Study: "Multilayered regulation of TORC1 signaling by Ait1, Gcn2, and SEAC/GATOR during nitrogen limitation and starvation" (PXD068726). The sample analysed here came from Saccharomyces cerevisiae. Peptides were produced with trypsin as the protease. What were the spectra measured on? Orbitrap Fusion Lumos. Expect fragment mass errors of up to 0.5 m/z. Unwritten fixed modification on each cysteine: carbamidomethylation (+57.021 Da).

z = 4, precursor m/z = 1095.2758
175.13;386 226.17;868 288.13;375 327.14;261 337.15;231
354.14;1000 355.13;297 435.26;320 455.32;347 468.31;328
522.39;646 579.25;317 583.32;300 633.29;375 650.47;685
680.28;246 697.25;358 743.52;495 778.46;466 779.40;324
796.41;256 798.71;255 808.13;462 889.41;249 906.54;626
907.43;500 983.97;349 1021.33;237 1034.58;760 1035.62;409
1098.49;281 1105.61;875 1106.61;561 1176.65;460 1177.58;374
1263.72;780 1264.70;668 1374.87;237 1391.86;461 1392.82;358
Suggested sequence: MNIHHSSQYNSADQPQQPQPQTQQNVQSAAQQQQSFLR [90%]
Modified residues: none | Elemental formula: C182H281N61O64S | Calculated mass: 4377.0330 Da | Error: +9.4 ppm | Cleavages seen: 16 of 37 | Taxon: Saccharomyces cerevisiae | Measured neutral mass: 4377.074 Da
Peaks accounted for:
175.13	y1
288.13	y2
435.26	y3
468.31	b8^2+ or a4
522.39	y4
633.29	b5
650.47	y5
743.52	b13^2+
778.46	y6
889.41	y7-17
906.54	y7
983.97	b17^2+
1034.58	y8
1035.62	y8 iso1
1098.49	b9
1105.61	y9
1106.61	y9 iso1
1176.65	y10
1177.58	y10 iso1
1263.72	y11
1264.70	y11 iso1
1391.86	y12
1392.82	y12 iso1